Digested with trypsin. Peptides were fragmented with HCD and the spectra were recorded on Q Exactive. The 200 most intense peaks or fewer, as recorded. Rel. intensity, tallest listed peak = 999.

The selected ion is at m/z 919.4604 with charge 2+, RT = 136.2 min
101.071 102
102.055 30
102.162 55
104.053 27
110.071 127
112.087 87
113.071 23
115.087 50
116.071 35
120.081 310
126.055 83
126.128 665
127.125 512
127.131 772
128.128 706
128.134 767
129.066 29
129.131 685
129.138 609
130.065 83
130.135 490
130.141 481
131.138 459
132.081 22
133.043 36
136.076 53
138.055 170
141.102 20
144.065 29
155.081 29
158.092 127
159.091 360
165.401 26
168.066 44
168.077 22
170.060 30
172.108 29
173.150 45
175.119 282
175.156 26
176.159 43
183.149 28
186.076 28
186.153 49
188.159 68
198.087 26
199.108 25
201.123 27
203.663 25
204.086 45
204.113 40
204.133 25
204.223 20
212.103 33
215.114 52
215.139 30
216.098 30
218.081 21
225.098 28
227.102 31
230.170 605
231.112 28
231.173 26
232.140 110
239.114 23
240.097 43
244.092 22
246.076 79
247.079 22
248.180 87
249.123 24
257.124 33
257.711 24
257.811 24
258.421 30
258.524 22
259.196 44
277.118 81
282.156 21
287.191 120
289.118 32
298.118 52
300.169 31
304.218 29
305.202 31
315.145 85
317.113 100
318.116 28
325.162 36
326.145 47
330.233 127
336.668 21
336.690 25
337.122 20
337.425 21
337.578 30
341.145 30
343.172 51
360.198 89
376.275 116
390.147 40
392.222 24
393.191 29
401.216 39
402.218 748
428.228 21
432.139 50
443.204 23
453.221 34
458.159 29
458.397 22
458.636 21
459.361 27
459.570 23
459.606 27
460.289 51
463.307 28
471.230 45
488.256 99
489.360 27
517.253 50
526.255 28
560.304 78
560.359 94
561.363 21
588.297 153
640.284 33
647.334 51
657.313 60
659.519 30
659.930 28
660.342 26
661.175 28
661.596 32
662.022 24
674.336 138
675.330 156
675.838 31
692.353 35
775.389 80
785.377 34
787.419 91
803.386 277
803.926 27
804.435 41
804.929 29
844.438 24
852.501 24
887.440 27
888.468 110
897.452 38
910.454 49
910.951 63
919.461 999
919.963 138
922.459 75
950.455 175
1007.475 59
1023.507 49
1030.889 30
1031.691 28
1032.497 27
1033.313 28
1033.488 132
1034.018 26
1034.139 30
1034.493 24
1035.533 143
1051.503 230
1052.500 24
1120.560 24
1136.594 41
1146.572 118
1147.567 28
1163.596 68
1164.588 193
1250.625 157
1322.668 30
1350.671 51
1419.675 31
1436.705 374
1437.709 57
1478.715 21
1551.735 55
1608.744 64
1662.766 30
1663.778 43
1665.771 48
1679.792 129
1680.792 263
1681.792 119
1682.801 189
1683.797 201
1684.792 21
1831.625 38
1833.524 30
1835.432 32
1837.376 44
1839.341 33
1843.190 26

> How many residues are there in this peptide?
13 residues.

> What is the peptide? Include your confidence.
(+229.16)-GDWSQFTLWQQGR
Match confidence: 99%

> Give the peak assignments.
919.46 = p^2; 127.13 = reporter; 128.13 = reporter; 402.22 = b2; 128.13 = reporter; 129.13 = reporter; 126.13 = reporter; 129.14 = reporter; 230.17 = intact tag; 127.13 = reporter; 130.14 = reporter; 130.14 = reporter; 131.14 = reporter; 1436.71 = y11; 159.09 = Imm-W; 120.08 = Imm-F; 175.12 = y1; 803.39 = b5; 1051.50 = b7; 1164.59 = b8; 950.46 = b6; 1250.63 = y10; 675.33 = b4; 588.30 = b3; 1035.53 = y8; 674.34 = y5; 919.96 = p^2+i; 1033.49 = b7-H2O; 158.09 = y1-NH3; 287.19 = b1; 1146.57 = b8-H2O; 888.47 = y7; 232.14 = y2; 101.07 = Imm-Q; 488.26 = y4; 787.42 = y6; 360.20 = y3; 112.09 = Imm-R-NH3; 315.15 = WQ internal; 775.39 = a5; 560.30 = a3; 922.46 = a6; 1163.60 = y9; 910.95 = p-NH3^2; 657.31 = b4-H2O; 1437.71 = y11+i; 1551.74 = y12; 215.11 = y2-NH3; 647.33 = a4; 1350.67 = b9; 343.17 = y3-NH3; 1023.51 = a7; 910.45 = p-H2O^2; 471.23 = y4-NH3; 259.20 = a1; 1136.59 = a8; 401.22 = TLW internal; 785.38 = b5-H2O; 257.12 = QQ internal; 1419.68 = y11-NH3; 300.17 = LW internal; 215.14 = TL internal; 1322.67 = a9; 216.10 = SQ internal; 1147.57 = b8-H2O+i; 231.11 = FT-H2O internal; 198.09 = SQ-H2O internal; 231.17 = intact tag+i; 249.12 = FT internal; 1052.50 = b7+i; 1034.49 = b7-H2O+i; 443.20 = WQQ internal; 428.23 = LWQ internal; 1478.72 = b10

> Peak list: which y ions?
y1, y2, y3, y4, y5, y6, y7, y8, y9, y10, y11 and y12.

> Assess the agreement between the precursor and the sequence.
The error is -2.6 ppm, given a calculated m/z of 919.4628.

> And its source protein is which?
Aspartyl/asparaginyl beta-hydroxylase (Asph, Q8BSY0), residues 606 to 618.

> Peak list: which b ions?
b1, b2, b3, b4, b5, b6, b7, b8, b9 and b10.